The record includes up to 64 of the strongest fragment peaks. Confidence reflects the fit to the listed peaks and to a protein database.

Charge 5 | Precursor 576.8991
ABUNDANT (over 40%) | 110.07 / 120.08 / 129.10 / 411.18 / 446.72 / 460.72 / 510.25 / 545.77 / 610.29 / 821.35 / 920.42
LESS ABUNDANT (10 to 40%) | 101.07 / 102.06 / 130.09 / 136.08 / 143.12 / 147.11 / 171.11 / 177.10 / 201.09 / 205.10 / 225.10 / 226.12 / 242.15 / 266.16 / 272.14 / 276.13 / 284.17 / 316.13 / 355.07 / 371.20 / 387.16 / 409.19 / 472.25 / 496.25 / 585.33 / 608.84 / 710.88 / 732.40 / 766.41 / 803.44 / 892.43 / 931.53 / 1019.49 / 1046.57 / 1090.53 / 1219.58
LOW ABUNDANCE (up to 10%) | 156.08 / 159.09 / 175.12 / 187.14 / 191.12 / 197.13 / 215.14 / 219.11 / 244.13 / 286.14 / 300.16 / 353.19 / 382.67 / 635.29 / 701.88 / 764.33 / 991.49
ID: DRHPEEGVVAELQGFAVDKAFLTSHK, 0.99
Modified residues: none | Elemental formula: C128H198N36O40 | Precursor error: +0.9 ppm | Bonds covered: 20 of 25 | Protein: CKLF-like MARVEL transmembrane domain-containing protein 5 (CMTM5, Q96DZ9) | Protein positions: 9-34 | Protein's organism: Homo sapiens | Residues whose order the peaks leave open: D1-R2, P4-E5, L12-Q13, G14-F15, A16-V17
Interpreted peaks:
  101.07 Q immonium
  102.06 E immonium
  110.07 H immonium
  120.08 F immonium
  129.10 y1-H2O
  130.09 y1-NH3
  143.12 internal VA-CO
  147.11 y1
  171.11 internal VA
  177.10 y3-H2O++
  187.14 internal LT-CO
  191.12 internal FA-CO
  197.13 internal LT-H2O
  201.09 internal AE
  205.10 b3++
  215.14 internal LT
  219.11 internal FA
  225.10 internal SH
  242.15 internal LQ
  244.13 internal DK
  266.16 y2-H2O
  272.14 b2
  276.13 internal GFA
  284.17 y2
  286.14 internal EGV
  300.16 internal VAE
  371.20 y3
  382.67 b6++
  409.19 b3
  411.18 b7++
  460.72 b8++
  472.25 y4
  510.25 b9++
  545.77 b10++
  585.33 y5
  608.84 y11++
  610.29 b11++
  635.29 b5
  701.88 y13-H2O++
  710.88 y13++
  732.40 y6
  764.33 b6
  766.41 y14-NH3++
  803.44 y7
  821.35 b7
  892.43 a8
  920.42 b8
  931.53 y8
  1019.49 b9
  1046.57 y9
  1090.53 b10
  1219.58 b11

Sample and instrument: Sample species: Homo sapiens. Recorded for this sample: material: peripheral blood mononuclear cells; treatment: inflammatory stimulation; extract: cytoplasmic protein fraction; method: Q Exactive, shotgun LC-MS/MS. Proteolysis was carried out with trypsin. Fragmented by HCD.